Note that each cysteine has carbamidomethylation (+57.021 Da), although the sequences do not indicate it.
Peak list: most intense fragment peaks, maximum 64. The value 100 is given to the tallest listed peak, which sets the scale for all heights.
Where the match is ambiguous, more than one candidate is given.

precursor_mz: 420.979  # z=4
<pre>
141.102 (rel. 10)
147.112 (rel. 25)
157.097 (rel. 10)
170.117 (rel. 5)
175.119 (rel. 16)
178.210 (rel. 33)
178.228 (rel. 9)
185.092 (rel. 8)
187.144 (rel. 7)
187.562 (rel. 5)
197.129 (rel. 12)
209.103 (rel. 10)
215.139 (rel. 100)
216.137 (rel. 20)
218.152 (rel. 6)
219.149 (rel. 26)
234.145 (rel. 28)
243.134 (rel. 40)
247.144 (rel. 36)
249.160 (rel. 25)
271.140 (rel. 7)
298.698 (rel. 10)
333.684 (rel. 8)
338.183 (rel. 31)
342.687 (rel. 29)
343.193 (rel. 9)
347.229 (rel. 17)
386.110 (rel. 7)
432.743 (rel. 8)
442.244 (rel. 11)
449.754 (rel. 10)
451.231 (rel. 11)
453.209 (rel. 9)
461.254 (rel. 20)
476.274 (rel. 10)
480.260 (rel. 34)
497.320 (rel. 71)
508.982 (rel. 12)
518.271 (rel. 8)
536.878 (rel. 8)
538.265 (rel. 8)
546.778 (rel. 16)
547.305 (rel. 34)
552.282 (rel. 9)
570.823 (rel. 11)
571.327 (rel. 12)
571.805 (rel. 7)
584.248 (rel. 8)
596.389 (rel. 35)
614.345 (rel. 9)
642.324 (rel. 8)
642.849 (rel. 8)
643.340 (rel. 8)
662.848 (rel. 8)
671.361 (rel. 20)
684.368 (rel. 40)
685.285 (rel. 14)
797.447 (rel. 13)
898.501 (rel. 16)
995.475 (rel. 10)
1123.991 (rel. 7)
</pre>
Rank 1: LEPSNK[+114.0429]TIHAELSK (prob. 99%)
Formula: C72H121N21O25
Share of listed intensity explained: 49%
Cleavages seen: 11 of 13
Source protein: Peptidyl-prolyl cis-trans isomerase FKBP8 (FKBP8, Q14318)
Protein's organism: Homo sapiens
Precursor neutral mass: 1679.887 Da
Order not shown by the fragments: L1-E2, S4-N5
Ions assigned:
147.11,y1
234.15,y2
347.23,y3
476.27,y4
547.31,y5
684.37,y6
342.69,y6^2
797.45,y7
898.50,y8
449.75,y8^2
570.82,y9^2
671.36,y11^2
480.26,y12^3
243.13,b2
216.14,y2-18
333.68,y6-18^2
662.85,y11-17^2
215.14,a2
157.10,PS-28 internal
185.09,PS internal
209.10,HA internal
451.23,IHAE internal
642.32,PSNK[+114.0429]T internal
571.33,y9^2+i

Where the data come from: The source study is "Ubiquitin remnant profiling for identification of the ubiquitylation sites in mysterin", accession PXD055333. Derived from Homo sapiens. Sample details: strain: HEK293T; material: cells; genotype: mysterin RING finger mutant (H4014N) overexpression; extract: K-ε-GG ubiquitin remnant peptide enrichment. The peptides come from proteins digested with trypsin. Run on Orbitrap Fusion Lumos, fragmented with HCD.